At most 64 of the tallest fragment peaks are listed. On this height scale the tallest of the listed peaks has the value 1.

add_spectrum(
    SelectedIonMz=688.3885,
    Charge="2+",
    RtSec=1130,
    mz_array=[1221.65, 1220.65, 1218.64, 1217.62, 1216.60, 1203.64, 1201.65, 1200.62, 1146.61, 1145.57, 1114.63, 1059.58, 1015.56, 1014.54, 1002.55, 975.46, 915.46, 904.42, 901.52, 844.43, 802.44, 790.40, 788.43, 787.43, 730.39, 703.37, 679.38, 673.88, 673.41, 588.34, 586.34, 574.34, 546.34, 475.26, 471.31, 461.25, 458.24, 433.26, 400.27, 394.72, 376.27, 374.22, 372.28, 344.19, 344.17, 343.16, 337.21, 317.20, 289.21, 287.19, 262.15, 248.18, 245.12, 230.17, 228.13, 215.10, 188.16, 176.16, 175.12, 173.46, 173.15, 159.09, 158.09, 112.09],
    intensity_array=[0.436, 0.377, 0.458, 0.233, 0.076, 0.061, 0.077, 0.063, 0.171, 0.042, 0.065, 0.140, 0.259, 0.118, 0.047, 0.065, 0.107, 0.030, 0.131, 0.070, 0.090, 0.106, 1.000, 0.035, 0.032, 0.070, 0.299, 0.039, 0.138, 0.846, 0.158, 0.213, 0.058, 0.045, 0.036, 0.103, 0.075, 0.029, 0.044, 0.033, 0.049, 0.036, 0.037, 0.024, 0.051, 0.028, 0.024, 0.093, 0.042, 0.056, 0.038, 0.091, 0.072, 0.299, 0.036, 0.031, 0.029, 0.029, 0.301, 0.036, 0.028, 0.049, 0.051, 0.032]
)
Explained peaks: y_1 +R at 175.12; y_2 +S at 262.15; y_4 +NV at 475.26; y_5 +I at 588.34; y_6 +D at 703.37; y_7 +V at 802.44; y_9 +SI at 1002.55; y_10 +G at 1059.58; b_1 +[TMT6plex]-S at 317.20; b_2 +G at 374.22; b_3 +S at 461.25; b_4 +I at 574.34; b_5 +V at 673.41; b_6 +D at 788.43; b_7 +I at 901.52; b_8 +N at 1015.56; b_9 +V at 1114.63; y_1-NH3 at 158.09; y_2-NH3 at 245.12; y_3-NH3 at 344.19; y_4-NH3 at 458.24; a_1 at 289.21; a_3 at 433.26; a_4 at 546.34; precursor-H2O++ at 679.38; internal VD at 215.10; internal IN at 228.13; internal DIN at 343.16; immonium R-NH3 at 112.09; whole tag at 230.17
Peptide matches:
* [TMT6plex]-SGSIVDINVSR - 99%
PTMs: a TMT 6/10/11-plex tag on the N-terminus | Calculated monoisotopic mass: 1374.7670 Da | Precursor error: -3.3 ppm | Bond coverage: 10 of 10 | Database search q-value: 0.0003 | Order not fixed by the main ion series: none
Likely also present: [TMT6plex]-GIADSGNAVWR, charge 2, m/z 687.87; its peaks: b_2 at 400.27; b_3 at 471.31; b_4 at 586.34; b_6 at 730.39; b_7 at 844.43; y_8 at 904.42; y_9 at 975.46; b_9 at 1014.54; b_10 at 1200.62

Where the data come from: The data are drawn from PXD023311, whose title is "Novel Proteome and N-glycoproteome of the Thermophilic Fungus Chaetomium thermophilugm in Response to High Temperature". Sample organism: Thermochaetoides thermophila. Recorded for this sample: strain: CGMCC 3.17990; material: mycelium; medium: CCM medium; time: 3 days growth; temperature: 30, 50 and 55 °C mixed in one TMT set; fraction: 7. Enzyme: trypsin. MS2 spectra: HCD, acquired on Q Exactive Plus.